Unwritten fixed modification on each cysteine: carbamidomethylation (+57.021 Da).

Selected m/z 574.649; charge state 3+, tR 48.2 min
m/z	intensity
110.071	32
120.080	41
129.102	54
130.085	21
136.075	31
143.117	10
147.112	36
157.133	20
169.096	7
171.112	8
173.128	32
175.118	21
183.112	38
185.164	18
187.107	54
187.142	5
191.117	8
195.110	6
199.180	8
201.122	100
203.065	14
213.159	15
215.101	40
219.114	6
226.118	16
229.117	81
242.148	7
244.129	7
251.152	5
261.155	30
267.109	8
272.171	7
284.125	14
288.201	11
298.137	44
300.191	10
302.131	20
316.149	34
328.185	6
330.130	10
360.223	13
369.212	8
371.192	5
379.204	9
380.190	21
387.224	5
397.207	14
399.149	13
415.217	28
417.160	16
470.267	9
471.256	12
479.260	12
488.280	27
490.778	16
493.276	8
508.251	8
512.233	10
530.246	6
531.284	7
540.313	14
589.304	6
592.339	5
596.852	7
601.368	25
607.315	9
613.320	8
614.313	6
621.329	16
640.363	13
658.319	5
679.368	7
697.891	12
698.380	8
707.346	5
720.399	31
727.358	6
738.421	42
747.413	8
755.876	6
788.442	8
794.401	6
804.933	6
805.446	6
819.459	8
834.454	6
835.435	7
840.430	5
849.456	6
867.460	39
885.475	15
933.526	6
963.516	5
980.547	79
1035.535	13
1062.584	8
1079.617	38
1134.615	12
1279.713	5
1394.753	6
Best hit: LDVDSLVIEHIQVNK [0.99]
Modified residues: none
Intensity explained: 68%
Bond coverage: 14 of 14
Stretches of unproven order: none
Peak identities:
- 201.122: a(2)
- 229.117: b(2)
- 980.547: y(8)
- 129.102: y(1)-H2O
- 187.107: int(DV-CO)
- 298.137: int(DSL-H2O)
- 738.421: y(6)
- 215.101: int(DV)
- 867.460: y(7)
- 1079.617: y(9)
- 147.112: y(1)
- 316.149: int(DSL)
- 110.071: imm. H
- 261.155: y(2)
- 415.217: int(VDSL)
- 488.280: y(4)
- 601.368: y(5)
- 130.085: y(1)-NH3
- 380.190: int(IEH)
- 302.131: int(VDS)
- 185.164: int(LV-CO)
- 490.778: y(8)^2
- 417.160: int(DVDS)
- 213.159: int(LV)
- 284.125: int(VDS-H2O)
- 540.313: y(9)^2
- 203.065: int(DS)
- 360.223: y(3)
- 640.363: y(11)^2
- 479.260: int(VIEH)
- 697.891: y(12)^2
- 471.256: y(4)-NH3
- 512.233: b(5)-H2O
- 300.191: a(3)
- 330.130: int(DVD)
- 470.267: y(4)-H2O
- 379.204: int(HIQ)
- 493.276: int(IEHI)
- 267.109: int(EH)
- 508.251: int(EHIQ)
- 1062.584: y(9)-NH3
- 747.413: y(13)^2
- 244.129: y(2)-NH3
- 596.852: y(10)^2
- 242.148: int(IQ)
- 849.456: y(7)-H2O
- 1394.753: y(12)
- 804.933: y(14)^2
- 328.185: b(3)
- 530.246: b(5)
- 1279.713: y(11)
- 963.516: y(8)-NH3

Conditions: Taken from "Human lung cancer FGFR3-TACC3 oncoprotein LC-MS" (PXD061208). Organism of origin: Homo sapiens. The sample: strain: A549; material: cell lysate immunoprecipitate; genotype: FGFR3 overexpression; extract: anti-FLAG immunoprecipitation. The protease used was trypsin. For these measurements the instrument was Orbitrap Exploris 480 and fragmentation was done by HCD.